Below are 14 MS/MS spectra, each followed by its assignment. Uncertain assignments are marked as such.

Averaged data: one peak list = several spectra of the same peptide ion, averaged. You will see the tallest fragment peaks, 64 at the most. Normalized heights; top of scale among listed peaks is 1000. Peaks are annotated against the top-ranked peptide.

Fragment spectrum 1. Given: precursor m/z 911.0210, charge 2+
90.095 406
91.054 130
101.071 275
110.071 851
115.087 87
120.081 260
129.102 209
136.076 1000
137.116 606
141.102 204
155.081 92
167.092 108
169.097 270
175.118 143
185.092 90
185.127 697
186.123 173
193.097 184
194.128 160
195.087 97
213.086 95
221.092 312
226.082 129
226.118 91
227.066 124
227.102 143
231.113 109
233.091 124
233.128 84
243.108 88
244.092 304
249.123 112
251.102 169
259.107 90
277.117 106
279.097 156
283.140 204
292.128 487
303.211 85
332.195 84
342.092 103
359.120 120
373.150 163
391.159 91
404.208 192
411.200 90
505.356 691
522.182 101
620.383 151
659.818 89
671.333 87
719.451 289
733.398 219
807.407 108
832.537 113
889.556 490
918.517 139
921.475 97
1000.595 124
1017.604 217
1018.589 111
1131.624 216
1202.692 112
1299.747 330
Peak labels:
  185.127 y1+
  671.333 y6+
  921.475 y8+
  1131.624 y10+
  101.071 imm(Q)
  110.071 imm(H)
Candidates, best first:
  IK(+8)TPELPLHLAGETQR(+10) | very likely

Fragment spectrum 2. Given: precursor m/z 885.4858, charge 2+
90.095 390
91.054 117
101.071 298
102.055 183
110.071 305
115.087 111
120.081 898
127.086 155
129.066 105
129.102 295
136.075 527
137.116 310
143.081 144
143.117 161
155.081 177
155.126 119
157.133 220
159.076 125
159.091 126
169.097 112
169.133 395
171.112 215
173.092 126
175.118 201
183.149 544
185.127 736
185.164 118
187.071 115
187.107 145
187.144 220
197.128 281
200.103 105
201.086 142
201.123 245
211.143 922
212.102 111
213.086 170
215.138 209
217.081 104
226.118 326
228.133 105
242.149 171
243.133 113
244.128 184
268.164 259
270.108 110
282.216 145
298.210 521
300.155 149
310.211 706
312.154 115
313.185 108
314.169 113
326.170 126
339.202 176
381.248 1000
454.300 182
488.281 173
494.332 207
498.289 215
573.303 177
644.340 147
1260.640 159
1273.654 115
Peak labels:
  175.118 y1+
  488.281 y4+
  1260.640 y12+
  298.210 a3+
  102.055 imm(E)
Candidates, best first:
  (prop)-LGVALATAESVVDAIER | toss-up
  PIM(ox)DGLTPIAKQARSR | long shot
The evidence is split between these peptides.

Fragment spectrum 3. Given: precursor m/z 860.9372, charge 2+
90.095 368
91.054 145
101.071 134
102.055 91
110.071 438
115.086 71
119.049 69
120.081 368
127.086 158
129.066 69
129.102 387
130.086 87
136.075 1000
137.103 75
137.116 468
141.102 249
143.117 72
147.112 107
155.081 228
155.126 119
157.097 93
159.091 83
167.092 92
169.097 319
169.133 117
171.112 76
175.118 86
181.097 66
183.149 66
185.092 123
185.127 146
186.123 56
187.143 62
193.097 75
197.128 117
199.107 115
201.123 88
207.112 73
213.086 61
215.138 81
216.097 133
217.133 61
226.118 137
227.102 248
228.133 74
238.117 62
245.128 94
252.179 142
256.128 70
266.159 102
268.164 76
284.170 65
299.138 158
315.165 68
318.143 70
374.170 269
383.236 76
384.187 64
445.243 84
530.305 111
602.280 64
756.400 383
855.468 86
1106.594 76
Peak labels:
  155.126 y1+
  284.170 y2+
  383.236 y3+
  530.305 y4+
  756.400 y6+
  855.468 y7+
  137.116 y1-H2O+
  266.159 y2-H2O+
  299.138 a2+
  226.118 internal GPA
  238.117 internal PAS-H2O
  256.128 internal PAS
  315.165 internal SQV
  318.143 internal YGP
  374.170 internal PEF
  384.187 internal PASQ
  602.280 internal PEFVE
  101.071 imm(Q)
  102.055 imm(E)
  120.081 imm(F)
  136.075 imm(Y)
Candidates, best first:
  YYGPASQVVPEFVEK(+8) | very likely

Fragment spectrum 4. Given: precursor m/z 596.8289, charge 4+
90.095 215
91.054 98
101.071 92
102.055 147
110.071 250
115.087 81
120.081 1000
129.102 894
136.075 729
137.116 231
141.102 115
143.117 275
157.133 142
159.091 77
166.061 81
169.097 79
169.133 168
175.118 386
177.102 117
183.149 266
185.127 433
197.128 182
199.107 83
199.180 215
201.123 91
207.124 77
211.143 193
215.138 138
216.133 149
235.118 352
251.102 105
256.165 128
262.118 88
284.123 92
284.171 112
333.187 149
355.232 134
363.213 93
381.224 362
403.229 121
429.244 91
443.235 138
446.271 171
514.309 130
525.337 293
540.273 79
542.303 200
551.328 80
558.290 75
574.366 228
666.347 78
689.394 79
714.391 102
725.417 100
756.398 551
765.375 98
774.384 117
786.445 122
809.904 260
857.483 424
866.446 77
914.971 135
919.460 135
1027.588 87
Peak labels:
  525.337 y5+
  185.127 b2+
  256.165 b3+
  355.232 b4+
  157.133 a2+
  120.081 imm(F)
  136.075 imm(Y)
Candidates, best first:
  LAAVGDK(+8)VTDKDYFGTGLGIAVR(+10) | toss-up

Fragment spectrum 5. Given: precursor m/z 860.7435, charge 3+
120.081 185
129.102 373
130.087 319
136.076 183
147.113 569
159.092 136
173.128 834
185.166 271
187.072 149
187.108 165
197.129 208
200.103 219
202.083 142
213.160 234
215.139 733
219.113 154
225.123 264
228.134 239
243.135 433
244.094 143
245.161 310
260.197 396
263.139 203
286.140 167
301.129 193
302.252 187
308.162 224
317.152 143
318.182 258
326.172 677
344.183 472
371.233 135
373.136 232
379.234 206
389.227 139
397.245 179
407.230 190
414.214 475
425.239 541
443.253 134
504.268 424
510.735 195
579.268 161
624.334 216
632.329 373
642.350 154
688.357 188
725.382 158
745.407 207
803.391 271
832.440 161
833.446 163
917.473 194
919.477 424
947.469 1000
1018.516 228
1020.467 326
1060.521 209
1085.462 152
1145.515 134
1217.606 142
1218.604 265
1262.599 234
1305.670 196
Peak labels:
  147.113 y1+
  260.197 y2+
  504.268 y4+
  632.329 y5+
  745.407 y6+
  832.440 y7+
  947.469 y8+
  1262.599 y11+
  243.135 b2+
  344.183 b3+
  443.253 b4+
  642.350 b6+
  129.102 y1-H2O+
  130.087 y1-NH3+
  371.233 y3-H2O+
  225.123 b2-H2O+
  326.172 b3-H2O+
  425.239 b4-H2O+
  624.334 b6-H2O+
  725.382 b7-H2O+
  215.139 a2+
  200.103 internal QA
  202.083 internal NS
  228.134 internal VQ
  244.094 internal QD
  373.136 internal QDE
  833.446 y7+ iso1
Candidates, best first:
  ELTVQAS(me)TGTNSDSDLDSIQDEIK | near certain

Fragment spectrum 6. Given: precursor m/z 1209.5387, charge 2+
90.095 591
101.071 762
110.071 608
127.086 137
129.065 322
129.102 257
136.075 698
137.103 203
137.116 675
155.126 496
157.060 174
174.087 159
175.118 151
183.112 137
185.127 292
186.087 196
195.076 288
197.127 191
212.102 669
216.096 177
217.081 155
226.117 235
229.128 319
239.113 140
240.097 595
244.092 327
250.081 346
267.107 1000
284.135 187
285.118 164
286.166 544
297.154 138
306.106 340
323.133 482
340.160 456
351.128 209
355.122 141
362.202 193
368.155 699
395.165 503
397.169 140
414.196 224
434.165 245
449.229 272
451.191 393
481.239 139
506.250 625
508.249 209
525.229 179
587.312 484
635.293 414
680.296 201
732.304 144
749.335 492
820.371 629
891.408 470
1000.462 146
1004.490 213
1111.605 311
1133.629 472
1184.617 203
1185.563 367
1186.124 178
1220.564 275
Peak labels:
  635.293 y11++
  129.102 y1-H2O+
  101.071 imm(Q)
  136.075 imm(Y)
Candidates, best first:
  M(cam)QQQLGDQYSELAANEGYM(cam)K | long shot
  MQQQLGDQYSELAANE(cam)GYM(cam)K | long shot
  MQQQLGDQYSE(cam)LAANEGYM(cam)K | long shot
  MQQQLGD(cam)QYSELAANEGYM(cam)K | long shot
These differ only in where the modification sits.

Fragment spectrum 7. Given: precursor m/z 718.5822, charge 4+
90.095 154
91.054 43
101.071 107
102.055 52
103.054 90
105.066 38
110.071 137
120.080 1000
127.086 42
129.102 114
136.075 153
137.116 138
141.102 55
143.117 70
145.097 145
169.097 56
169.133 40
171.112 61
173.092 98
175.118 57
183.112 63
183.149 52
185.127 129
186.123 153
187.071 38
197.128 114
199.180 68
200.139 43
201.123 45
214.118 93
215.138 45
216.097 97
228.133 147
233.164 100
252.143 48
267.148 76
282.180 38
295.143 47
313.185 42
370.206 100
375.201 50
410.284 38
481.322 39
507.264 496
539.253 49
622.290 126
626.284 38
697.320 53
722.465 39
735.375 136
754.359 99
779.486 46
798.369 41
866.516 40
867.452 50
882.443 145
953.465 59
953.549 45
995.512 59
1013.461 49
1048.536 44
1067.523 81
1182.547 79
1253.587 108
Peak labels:
  175.118 y1+
  622.290 y11++
  173.092 b2+
  145.097 a2+
  101.071 imm(Q)
  110.071 imm(H)
  120.080 imm(F)
Candidates, best first:
  TADK(deam)DSATSQ(deam)FFIN(deam)VADNAFLDHGQR | toss-up

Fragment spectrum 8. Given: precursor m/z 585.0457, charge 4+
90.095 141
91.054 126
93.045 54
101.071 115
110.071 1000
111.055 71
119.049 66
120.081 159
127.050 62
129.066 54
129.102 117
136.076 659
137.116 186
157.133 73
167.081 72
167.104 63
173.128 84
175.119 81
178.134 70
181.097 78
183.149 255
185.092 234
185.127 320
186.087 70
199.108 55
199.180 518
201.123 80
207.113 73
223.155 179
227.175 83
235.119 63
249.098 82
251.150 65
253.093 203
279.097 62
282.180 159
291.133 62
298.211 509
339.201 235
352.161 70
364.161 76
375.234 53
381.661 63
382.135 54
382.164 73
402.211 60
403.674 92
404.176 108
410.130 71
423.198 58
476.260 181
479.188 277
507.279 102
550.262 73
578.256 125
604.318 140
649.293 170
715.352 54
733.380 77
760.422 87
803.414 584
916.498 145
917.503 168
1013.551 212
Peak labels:
  185.127 y1+
  282.180 y2+
  339.201 y3+
  476.260 y4+
  604.318 y5+
  803.414 y7+
  402.211 y7++
  916.498 y8+
  1013.551 y9+
  507.279 y9++
  227.175 b2+
  715.352 y6-NH3+
  199.180 a2+
  253.093 internal HD
  279.097 internal YD
  352.161 internal HDV
  364.161 internal PEH
  382.135 internal EHD
  423.198 internal HDVA
  479.188 internal PEHD
  578.256 internal PEHDV
  649.293 internal PEHDVA
  101.071 imm(Q)
  110.071 imm(H)
  136.076 imm(Y)
  917.503 y8+ iso1
Candidates, best first:
  LLPEHDVAYDGNPLAQQHGPR(+10) | very likely

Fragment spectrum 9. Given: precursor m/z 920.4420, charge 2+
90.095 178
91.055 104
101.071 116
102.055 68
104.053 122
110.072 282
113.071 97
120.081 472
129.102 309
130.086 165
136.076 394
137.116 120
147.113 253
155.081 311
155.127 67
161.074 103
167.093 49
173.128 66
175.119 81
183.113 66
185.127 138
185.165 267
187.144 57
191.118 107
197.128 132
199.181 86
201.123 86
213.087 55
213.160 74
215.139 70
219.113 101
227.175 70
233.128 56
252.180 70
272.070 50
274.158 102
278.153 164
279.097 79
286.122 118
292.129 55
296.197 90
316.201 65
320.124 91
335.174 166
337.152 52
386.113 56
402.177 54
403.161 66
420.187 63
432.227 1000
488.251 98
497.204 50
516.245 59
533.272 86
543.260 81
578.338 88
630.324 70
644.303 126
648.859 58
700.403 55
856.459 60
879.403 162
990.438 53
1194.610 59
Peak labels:
  147.113 y1+
  278.153 y2+
  335.174 y3+
  432.227 y4+
  879.403 y9+
  129.102 y1-H2O+
  130.086 y1-NH3+
  543.260 y5-H2O+
  990.438 y10-NH3+
  227.175 a2+
  286.122 internal PGM
  101.071 imm(Q)
  102.055 imm(E)
  104.053 imm(M)
  120.081 imm(F)
Candidates, best first:
  (ac)-VINGFM(ox)IQGGGFEPGMK | very likely

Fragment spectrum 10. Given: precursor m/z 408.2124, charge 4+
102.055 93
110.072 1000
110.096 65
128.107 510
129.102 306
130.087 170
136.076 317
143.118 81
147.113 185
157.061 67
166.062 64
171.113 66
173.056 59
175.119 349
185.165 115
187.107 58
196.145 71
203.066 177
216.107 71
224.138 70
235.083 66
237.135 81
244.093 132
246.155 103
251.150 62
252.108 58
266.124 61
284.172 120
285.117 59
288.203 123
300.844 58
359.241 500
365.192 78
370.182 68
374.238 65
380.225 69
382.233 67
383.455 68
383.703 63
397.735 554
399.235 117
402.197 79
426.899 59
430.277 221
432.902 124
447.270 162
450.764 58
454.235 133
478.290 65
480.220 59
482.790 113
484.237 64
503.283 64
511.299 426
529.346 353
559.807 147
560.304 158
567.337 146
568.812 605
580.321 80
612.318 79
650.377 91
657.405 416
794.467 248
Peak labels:
  175.119 y1+
  288.203 y2+
  359.241 y3+
  430.277 y4+
  567.337 y5+
  284.172 y5++
  612.318 y11++
  454.235 y12+++
  402.197 b7++
  650.377 y6-CH4SO+
  580.321 y11-CH4SO++
  128.107 a1+
  251.150 internal HL
  252.108 internal NH
  110.072 imm(H)
Candidates, best first:
  (ac)-LNHSATHLM(ox)HAALR | near certain

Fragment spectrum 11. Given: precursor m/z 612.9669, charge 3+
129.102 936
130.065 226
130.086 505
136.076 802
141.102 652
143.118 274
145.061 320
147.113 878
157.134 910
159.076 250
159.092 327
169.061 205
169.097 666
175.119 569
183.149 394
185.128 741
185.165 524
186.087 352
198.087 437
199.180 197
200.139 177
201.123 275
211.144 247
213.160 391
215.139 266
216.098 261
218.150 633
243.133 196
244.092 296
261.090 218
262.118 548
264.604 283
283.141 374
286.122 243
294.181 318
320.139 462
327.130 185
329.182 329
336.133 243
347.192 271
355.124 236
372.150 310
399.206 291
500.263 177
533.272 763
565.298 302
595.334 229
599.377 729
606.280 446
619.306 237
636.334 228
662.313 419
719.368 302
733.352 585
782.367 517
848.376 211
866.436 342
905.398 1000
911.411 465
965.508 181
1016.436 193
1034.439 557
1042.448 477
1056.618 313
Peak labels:
  147.113 y1+
  218.150 y2+
  347.192 y3+
  533.272 y4+
  662.313 y5+
  733.352 y6+
  848.376 y7+
  905.398 y8+
  1034.439 y9+
  145.061 b2+
  216.098 b3+
  329.182 b4+
  129.102 y1-H2O+
  130.086 y1-NH3+
  200.139 y2-H2O+
  201.123 y2-NH3+
  1016.436 y9-H2O+
  198.087 b3-H2O+
  244.092 internal GDA
  159.092 imm(W)
Candidates, best first:
  GSALK(hex)ALEGDAEWEAK | near certain

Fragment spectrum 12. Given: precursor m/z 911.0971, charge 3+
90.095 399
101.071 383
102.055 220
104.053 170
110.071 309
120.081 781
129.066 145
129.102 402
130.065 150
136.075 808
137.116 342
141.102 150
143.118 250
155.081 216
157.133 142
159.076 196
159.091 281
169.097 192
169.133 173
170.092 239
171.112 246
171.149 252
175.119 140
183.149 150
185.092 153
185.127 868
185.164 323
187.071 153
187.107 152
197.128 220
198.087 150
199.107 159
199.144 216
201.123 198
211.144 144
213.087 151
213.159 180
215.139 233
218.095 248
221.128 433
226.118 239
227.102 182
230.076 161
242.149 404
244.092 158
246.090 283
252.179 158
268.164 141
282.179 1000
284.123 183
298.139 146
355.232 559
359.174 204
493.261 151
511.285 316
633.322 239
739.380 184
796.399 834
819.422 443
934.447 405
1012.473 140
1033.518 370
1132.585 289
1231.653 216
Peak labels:
  159.076 y1-NH3+
  221.128 a2+
  101.071 imm(Q)
  102.055 imm(E)
  120.081 imm(F)
  136.075 imm(Y)
Candidates, best first:
  TFDN(deam)GVIC(cam)ASEQSVVVVDSVYDAVR(cit) | toss-up
  TFDNGVIC(cam)ASEQ(deam)SVVVVDSVYDAVR(cit) | long shot
These differ only in where the modification sits.

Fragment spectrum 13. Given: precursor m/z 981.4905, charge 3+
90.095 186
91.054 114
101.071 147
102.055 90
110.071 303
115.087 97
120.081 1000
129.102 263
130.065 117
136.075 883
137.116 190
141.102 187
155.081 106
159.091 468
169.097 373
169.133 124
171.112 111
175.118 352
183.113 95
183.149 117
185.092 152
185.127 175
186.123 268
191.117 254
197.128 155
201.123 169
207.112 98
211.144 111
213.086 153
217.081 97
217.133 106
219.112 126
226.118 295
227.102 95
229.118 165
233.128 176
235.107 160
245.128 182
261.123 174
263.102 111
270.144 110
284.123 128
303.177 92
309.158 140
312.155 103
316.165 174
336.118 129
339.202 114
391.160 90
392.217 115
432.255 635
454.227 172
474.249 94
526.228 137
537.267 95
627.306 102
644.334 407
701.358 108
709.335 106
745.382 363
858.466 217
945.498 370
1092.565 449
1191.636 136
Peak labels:
  175.118 y1+
  432.255 y4+
  644.334 y6+
  745.382 y7+
  858.466 y8+
  945.498 y9+
  1092.565 y10+
  1191.636 y11+
  219.112 b2+
  391.160 b4+
  627.306 y6-NH3+
  191.117 a2+
  183.113 internal SI-H2O
  185.092 internal PD-CO
  201.123 internal SI
  207.112 internal FS-CO
  213.086 internal PD
  217.081 internal DT
  226.118 internal PQ
  229.118 internal ID
  235.107 internal FS
  263.102 internal FD
  284.123 internal PDA
  336.118 internal DGY
  339.202 internal PQI
  454.227 internal PQID
  101.071 imm(Q)
  120.081 imm(F)
  136.075 imm(Y)
  159.091 imm(W)
Candidates, best first:
  AFDGYWGTK(cm)PQIDTLVFSITPDASVR | very likely

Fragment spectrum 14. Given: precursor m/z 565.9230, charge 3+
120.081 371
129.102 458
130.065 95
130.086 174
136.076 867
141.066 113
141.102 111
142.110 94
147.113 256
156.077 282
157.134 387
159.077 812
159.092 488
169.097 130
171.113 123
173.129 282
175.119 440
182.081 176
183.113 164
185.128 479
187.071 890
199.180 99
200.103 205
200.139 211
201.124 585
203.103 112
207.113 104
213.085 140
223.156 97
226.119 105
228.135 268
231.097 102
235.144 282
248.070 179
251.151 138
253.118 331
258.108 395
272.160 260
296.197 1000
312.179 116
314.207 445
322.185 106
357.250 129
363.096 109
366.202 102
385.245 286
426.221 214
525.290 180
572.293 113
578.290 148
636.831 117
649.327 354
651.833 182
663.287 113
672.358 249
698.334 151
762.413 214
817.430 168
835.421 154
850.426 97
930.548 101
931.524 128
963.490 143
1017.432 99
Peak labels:
  175.119 y1+
  312.179 y2+
  426.221 y3+
  525.290 y4+
  672.358 y5+
  835.421 y6+
  663.287 y10++
  187.071 b2+
  258.108 b3+
  159.077 a2+
  272.160 internal ALS
  363.096 internal SC(cam)D
  120.081 imm(F)
Candidates, best first:
  DAALSC(cam)DQF(ox)FVNHR | near certain

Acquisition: organism=Escherichia coli. Fragmentation | HCD.